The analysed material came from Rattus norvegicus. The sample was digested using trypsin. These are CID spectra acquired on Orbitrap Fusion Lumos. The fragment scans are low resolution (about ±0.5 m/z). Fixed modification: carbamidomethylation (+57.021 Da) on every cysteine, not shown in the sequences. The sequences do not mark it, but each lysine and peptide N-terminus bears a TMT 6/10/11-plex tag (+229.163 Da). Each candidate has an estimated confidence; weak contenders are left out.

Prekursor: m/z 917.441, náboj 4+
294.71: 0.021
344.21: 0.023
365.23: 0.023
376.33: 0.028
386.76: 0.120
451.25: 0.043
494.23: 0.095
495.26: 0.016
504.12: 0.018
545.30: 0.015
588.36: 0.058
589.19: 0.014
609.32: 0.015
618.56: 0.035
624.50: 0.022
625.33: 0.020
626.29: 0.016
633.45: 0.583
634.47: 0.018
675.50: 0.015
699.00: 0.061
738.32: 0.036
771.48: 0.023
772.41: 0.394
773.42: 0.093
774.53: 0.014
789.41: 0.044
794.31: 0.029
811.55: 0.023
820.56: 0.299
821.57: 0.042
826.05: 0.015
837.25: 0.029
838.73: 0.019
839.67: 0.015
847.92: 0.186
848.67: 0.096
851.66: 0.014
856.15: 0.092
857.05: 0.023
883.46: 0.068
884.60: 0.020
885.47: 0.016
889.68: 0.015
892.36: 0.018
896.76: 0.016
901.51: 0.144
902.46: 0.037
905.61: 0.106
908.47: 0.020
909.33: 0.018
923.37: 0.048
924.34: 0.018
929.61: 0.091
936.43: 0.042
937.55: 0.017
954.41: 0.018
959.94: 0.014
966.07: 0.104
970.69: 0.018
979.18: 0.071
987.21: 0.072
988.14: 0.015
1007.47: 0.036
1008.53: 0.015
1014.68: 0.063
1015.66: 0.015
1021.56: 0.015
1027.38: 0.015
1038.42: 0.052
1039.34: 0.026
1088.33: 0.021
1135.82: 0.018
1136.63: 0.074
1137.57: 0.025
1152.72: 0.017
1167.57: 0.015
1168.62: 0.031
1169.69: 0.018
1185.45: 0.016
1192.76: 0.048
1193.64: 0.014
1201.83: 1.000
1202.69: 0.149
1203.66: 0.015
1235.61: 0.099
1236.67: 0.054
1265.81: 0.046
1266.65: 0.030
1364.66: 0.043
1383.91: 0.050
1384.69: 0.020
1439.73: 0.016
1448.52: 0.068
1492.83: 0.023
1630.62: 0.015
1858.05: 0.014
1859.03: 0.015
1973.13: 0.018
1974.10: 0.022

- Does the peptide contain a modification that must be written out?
  Yes: oxidation on M12.

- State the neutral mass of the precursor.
  3665.735 Da, where the mass equals 4 times (m/z − 1.00728).

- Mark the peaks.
  1201.83 b19^2+; 633.45 y10^2+; 772.41 y5; 820.56 b12^2+; 847.92 y14^2+; 901.51 y6; 386.76 y5^2+; 905.61 y15^2+; 1235.61 b9; 494.23 b3-18; 773.42 y5 isotope; 856.15 b13^2+; 929.61 b14^2+; 1136.63 b8; 987.21 b15^2+; 979.18 y16^2+; 883.46 y6-18; 699.00 y11^2+; 588.36 y3; 1236.67 b9 isotope; 1383.91 b23^2+; 1192.76 b19-18^2+; 1265.81 y10; 789.41 b5; 451.25 y6^2+; 1364.66 b10; 936.43 b6; 902.46 y6 isotope; 1007.47 b7; 1168.62 y9; 1266.65 y10 isotope; 376.33 y1; 1137.57 b8 isotope; 344.21 b1; 771.48 b5-18; 294.71 y3^2+; 1088.33 y18^2+; 884.60 y6-18 isotope; 1169.69 y9 isotope; 937.55 b6 isotope; 495.26 b3-18 isotope; 1008.53 b7 isotope; 589.19 y3 isotope

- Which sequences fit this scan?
  1. NPANYFAEVEQM[+15.9949]AFDPSNMPPGIEPSPDK 99%

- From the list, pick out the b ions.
  b1, b5, b6, b7, b8, b9, b10, b12, b13, b14, b15, b19 and b23.

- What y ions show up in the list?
  y1, y3, y5, y6, y9, y10, y11, y14, y15, y16 and y18.

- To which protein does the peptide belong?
  Catalase (Cat, P04762), residues 321 to 349.

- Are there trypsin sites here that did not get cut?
  No missed cleavages.